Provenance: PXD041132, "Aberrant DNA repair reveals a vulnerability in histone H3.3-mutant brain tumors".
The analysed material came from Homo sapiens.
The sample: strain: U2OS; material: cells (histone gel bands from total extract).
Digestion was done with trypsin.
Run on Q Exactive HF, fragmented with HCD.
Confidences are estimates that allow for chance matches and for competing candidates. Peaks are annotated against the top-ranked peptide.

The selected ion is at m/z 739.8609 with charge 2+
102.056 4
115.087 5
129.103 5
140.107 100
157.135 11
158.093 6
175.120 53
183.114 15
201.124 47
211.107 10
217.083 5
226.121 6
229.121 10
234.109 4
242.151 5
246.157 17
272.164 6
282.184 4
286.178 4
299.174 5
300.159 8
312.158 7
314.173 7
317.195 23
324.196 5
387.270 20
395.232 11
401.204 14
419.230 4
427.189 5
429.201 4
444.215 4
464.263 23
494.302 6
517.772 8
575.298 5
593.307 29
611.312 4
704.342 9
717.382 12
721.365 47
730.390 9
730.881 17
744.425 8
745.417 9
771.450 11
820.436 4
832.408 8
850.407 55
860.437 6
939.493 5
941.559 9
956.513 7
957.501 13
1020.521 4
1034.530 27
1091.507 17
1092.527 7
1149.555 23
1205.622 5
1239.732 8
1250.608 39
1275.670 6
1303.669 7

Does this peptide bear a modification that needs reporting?
Reportable modification: yes; propionylation on K5.

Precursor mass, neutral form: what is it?
Subtract 1.00728 from the m/z and multiply the result by 2: 1477.707 Da.

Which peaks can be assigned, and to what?
102.06: a1+
158.09: y1-NH3+
175.12: y1+
201.12: a2+
211.11: b2-H2O+
217.08: int. TD
229.12: b2+
246.16: y2+
272.16: int. DK[+56.0262]-CO
286.18: int. K[+56.0262]E-CO
300.16: int. DK[+56.0262]
312.16: b3-H2O+
314.17: int. K[+56.0262]E
317.20: y3+
401.20: int. TDK[+56.0262]
427.19: b4-H2O+
429.20: int. DK[+56.0262]E
464.26: y4+
517.77: y8++
575.30: y5-H2O+
593.31: y5+
611.31: b5-H2O+
704.34: y6-NH3+
721.37: y6+
850.41: y7+
1034.53: y8+
1149.56: y9+
1250.61: y10+

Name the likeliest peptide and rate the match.
1) EVTDK[+56.0262]EQEFAAR: 90%

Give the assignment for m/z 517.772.
What appears at m/z 517.772 is y8++, namely the last 8 residues (KEQEFAAR), charge 2+.

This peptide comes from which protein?
Band 4.1-like protein 3 (EPB41L3, Q9Y2J2), residues 61 to 72.

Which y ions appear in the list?
y1, y2, y3, y4, y5, y6, y7, y8, y9 and y10.

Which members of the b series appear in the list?
b2.